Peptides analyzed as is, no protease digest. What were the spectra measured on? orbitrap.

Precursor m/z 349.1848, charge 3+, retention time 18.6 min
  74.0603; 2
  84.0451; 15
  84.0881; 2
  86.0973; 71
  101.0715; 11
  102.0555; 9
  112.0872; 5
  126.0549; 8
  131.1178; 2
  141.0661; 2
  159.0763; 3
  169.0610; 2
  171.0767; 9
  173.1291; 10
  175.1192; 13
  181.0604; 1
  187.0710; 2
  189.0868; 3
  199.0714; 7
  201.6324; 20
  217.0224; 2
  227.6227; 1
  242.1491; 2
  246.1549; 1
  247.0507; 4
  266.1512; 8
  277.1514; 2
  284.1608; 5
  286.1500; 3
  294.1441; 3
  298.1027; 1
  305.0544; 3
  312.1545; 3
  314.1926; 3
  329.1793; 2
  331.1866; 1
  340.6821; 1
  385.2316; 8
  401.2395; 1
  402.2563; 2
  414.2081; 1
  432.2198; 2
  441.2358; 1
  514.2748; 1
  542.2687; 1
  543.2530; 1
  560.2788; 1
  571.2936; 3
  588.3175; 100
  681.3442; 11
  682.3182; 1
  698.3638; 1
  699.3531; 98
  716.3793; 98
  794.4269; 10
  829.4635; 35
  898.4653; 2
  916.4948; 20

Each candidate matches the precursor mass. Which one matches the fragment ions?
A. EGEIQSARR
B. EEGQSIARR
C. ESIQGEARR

Answer C: ESIQGEARR.

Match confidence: 0.99
Identified fragments: 588.3175 -> y5 | 716.3793 -> y6 | 699.3531 -> y6-NH3 | 86.0973 -> Imm-L/I | 829.4635 -> y7 | 201.6324 -> y3(2+) | 916.4948 -> y8 | 84.0451 -> Imm-E-H2O | 175.1192 -> y1 | 101.0715 -> Imm-Q | 102.0555 -> a1 | 385.2316 -> y3-NH3 | 266.1512 -> y4(2+) | 199.0714 -> b2-H2O | 112.0872 -> Imm-R-NH3 | 571.2936 -> y5-NH3 | 312.1545 -> b3-H2O | 314.1926 -> y2-NH3 | 286.1500 -> y5-NH3(2+) | 189.0868 -> a2 | 159.0763 -> int(GE-CO) | 169.0610 -> int(GE-H2O) | 329.1793 -> int(SIQ) | 242.1491 -> int(IQ) | 402.2563 -> y3 | 187.0710 -> int(GE) | 698.3638 -> y6-H2O | 414.2081 -> int(GEAR) | 514.2748 -> y4-NH3